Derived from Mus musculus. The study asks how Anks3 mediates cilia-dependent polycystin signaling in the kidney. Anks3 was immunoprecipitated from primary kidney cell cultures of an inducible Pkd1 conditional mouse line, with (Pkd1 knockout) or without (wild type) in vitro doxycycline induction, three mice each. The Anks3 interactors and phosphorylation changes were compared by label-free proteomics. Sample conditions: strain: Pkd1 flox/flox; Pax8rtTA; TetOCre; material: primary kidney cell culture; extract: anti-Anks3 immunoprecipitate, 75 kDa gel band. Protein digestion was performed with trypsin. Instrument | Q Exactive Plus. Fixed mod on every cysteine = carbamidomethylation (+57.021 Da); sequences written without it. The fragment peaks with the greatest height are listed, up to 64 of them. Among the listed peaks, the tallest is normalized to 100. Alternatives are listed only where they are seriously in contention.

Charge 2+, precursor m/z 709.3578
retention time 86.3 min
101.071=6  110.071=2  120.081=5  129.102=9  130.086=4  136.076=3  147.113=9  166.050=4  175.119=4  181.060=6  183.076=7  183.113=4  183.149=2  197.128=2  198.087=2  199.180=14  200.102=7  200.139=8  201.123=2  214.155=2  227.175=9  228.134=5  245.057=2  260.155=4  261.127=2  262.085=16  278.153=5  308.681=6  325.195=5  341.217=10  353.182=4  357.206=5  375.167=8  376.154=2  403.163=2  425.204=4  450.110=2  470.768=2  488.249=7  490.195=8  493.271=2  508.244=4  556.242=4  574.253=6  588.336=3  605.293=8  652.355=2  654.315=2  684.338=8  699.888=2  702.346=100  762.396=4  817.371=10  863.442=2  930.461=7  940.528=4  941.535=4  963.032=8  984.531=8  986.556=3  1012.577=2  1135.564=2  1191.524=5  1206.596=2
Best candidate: ILNM[+15.9949]LDPPTEMK (confidence 0.99)
Modifications: oxidation on M4; Molecular formula: C61H104N14O20S2; Theoretical neutral mass: 1416.6993 Da; Backbone bonds with an ion: 9 of 11; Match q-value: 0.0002; Precursor neutral mass: 1416.701 Da; Cleavage: one end was not made by the enzyme; Residues the ladder does not order: T9-E10
Assignments: 129.102 y1-H2O | 130.086 y1-NH3 | 147.113 y1 | 199.180 a2 | 200.139 int LN-CO | 227.175 b2 | 228.134 int LN | 261.127 y2-NH3 | 262.085 int NM[+15.9949] | 278.153 y2 | 341.217 b3 | 375.167 int LNM[+15.9949] | 376.154 int M[+15.9949]LD | 425.204 int PPTE | 488.249 b4 | 490.195 int NM[+15.9949]LD | 508.244 y4 | 556.242 int PPTEM | 605.293 y5 | 684.338 y6-H2O | 702.346 y6 | 817.371 y7 | 930.461 y8 | 1191.524 y10